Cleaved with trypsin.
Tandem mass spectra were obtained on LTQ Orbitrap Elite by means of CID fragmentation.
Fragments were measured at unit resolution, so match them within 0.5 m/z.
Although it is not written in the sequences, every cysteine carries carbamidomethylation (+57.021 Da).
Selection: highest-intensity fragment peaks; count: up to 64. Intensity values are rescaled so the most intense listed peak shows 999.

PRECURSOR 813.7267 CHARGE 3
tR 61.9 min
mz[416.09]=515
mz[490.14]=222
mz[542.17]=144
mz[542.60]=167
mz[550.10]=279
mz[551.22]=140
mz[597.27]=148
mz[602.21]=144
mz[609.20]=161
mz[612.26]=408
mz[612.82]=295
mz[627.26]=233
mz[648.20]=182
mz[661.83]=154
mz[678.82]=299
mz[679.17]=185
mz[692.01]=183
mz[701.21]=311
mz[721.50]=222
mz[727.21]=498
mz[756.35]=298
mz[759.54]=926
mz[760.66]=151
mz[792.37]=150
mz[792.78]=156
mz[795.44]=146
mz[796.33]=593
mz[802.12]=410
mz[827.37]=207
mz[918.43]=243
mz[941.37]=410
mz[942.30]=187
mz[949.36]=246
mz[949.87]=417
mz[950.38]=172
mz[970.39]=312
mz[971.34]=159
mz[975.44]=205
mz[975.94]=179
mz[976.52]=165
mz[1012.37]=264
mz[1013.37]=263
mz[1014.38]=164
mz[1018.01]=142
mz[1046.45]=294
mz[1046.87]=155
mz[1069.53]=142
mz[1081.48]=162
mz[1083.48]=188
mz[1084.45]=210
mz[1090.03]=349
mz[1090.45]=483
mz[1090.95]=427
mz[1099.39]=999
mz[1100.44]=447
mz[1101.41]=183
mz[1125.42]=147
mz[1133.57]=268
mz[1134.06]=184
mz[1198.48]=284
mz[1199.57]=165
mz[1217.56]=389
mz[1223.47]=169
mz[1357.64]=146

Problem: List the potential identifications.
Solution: YPSGHSDILLGTVSANAEHWER
Chance of being right: 99%

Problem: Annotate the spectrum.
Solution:
490.14,y3
627.26,y4
756.35,y5
827.37,y6
941.37,y7
1012.37,y8
1099.39,y9
1198.48,y10
678.82,y12(2+)
792.37,y14(2+)
949.87,y17(2+)
1018.01,y18(2+)
1046.45,y19(2+)
1090.45,y20(2+)
727.21,y20(3+)
759.54,y21(3+)
542.17,b5
970.39,b9
1083.48,b10
975.44,b19(2+)
609.20,y4-18
612.26,b12-18(2+)
661.83,b13-18(2+)
942.30,y7 iso1
971.34,b9 iso1
1100.44,y9 iso1
1199.57,y10 iso1

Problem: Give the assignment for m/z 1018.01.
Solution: The signal at m/z 1018.01 corresponds to y18(2+), namely the last 18 residues (HSDILLGTVSANAEHWER), charge 2+.